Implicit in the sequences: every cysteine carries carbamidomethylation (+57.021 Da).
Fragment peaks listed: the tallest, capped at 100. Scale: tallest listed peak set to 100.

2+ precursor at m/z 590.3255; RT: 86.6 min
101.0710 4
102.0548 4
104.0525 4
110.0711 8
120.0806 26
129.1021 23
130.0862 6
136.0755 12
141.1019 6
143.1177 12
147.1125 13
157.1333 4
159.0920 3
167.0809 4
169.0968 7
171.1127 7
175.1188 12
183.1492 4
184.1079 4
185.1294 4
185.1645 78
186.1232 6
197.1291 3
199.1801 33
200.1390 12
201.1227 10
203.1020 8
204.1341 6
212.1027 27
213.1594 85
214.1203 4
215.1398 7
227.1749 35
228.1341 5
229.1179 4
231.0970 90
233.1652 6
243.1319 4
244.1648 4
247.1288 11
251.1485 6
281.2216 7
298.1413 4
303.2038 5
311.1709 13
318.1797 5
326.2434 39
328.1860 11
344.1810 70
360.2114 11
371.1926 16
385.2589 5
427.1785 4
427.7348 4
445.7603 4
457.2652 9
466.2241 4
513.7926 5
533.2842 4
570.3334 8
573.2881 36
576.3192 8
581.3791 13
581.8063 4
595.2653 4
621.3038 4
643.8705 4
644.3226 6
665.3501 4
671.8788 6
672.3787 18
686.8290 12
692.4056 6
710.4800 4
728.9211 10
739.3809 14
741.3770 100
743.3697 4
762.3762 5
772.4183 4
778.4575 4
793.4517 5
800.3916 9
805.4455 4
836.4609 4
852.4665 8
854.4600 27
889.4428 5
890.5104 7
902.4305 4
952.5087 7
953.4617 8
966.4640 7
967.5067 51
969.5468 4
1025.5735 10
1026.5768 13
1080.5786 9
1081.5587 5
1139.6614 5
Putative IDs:
#1 VLDLYCIVGK	0.99
Mods: only the fixed ones
Elemental formula: C54H90N12O15S
Calculated monoisotopic mass: 1178.6369 Da
Error: -0.4 ppm
Intensity explained: 26%
Backbone bonds with an ion: 8 of 9
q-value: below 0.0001
Protein's organism: Bacteroides intestinalis
Precursor neutral mass: 1178.636 Da
Order taken from the database: C6-I7
Annotation: 129.1021 -> y1-H2O, 130.0862 -> y1-NH3, 136.0755 -> Y immonium, 147.1125 -> y1, 185.1645 -> a2, 186.1232 -> y2-H2O, 204.1341 -> y2, 213.1594 -> b2, 303.2038 -> y3, 328.1860 -> b3, 576.3192 -> y5, 581.8063 -> prec-NH3++, 739.3809 -> y6, 852.4665 -> y7, 967.5067 -> y8, 1080.5786 -> y9
Further peaks fit a co-eluting peptide: VLILPAPAEEK, charge 2, m/z 590.35; its peaks: 326.2434 -> b3, 573.2881 -> y5, 644.3226 -> y6, 741.3770 -> y7, 854.4600 -> y8

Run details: Peptides were generated by digestion with trypsin. Instrument = Orbitrap Exploris 480; fragmentation = HCD.